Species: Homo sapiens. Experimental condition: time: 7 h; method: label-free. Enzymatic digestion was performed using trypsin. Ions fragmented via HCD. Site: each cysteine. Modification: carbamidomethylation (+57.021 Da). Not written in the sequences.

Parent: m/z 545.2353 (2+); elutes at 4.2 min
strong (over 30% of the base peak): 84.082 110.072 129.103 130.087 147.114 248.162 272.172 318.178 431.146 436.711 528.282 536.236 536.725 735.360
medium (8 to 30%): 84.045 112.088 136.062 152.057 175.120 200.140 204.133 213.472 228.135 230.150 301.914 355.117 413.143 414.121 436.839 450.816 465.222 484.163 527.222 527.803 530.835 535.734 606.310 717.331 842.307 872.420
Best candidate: CGHETQETK
Reliability: 0.99
Mods: only the fixed ones
Monoisotopic mass: 1088.4557 Da
Precursor error: +0.3 ppm
Matched intensity: 61%
Cleavages seen: 6 of 8
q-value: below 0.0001
Species: Homo sapiens
Precursor neutral mass: 1088.456 Da
Peak labels:
147.114,y1
248.162,y2
606.310,y5
735.360,y6
872.420,y7
436.711,y7^2+
465.222,y8^2+
355.117,b3
484.163,b4
842.307,b7
129.103,y1-H2O
130.087,y1-NH3
230.150,y2-H2O
413.143,b7-NH3^2+
536.236,precursor-H2O^2+
536.725,precursor-NH3^2+
84.045,imm(E-H2O)
84.082,imm(K-NH3)
110.072,imm(H)